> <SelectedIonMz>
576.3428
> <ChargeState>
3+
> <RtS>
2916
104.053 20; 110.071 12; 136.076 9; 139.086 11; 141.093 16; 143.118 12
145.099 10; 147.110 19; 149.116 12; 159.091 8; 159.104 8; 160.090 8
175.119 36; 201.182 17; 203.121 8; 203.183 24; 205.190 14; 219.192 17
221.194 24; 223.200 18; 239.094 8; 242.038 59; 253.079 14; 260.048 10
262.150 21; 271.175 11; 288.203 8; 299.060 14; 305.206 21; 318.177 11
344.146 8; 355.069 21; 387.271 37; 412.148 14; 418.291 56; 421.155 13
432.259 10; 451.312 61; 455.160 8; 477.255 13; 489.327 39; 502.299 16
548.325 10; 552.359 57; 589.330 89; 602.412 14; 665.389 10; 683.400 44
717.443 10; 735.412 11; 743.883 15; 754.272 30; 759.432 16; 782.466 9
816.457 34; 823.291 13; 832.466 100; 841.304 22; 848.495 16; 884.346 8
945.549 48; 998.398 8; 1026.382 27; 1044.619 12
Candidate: (+304.21)-IAIDDLVMTK(+304.21)
Conf.: very high
Modifications: an iTRAQ 8-plex tag on the N-terminus and an iTRAQ 8-plex tag on K10; Chemical formula: C63[13C]14H135N17[15N]2O22S; Calculated monoisotopic mass: 1726.0160 Da; Intensity explained: 35%; Bond coverage: 9 of 9; Protein's organism: Penaeus vannamei; Observed mass: 1726.007 Da; Residues the ladder does not order: none
Ions assigned: 104.05 = Imm-M; 418.29 = b1; 451.31 = y1; 489.33 = b2; 552.36 = y2; 602.41 = b3; 665.39 = y3-H2O; 683.40 = y3; 717.44 = b4; 782.47 = y4; 832.47 = b5; 945.55 = b6; 1044.62 = b7

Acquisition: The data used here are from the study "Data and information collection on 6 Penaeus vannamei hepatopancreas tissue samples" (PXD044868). Sample organism: Penaeus vannamei. The sample: material: hepatopancreas; treatment: white spot syndrome virus infection; time: 12 h post infection. The digesting enzyme was trypsin. Measured on Q Exactive HF.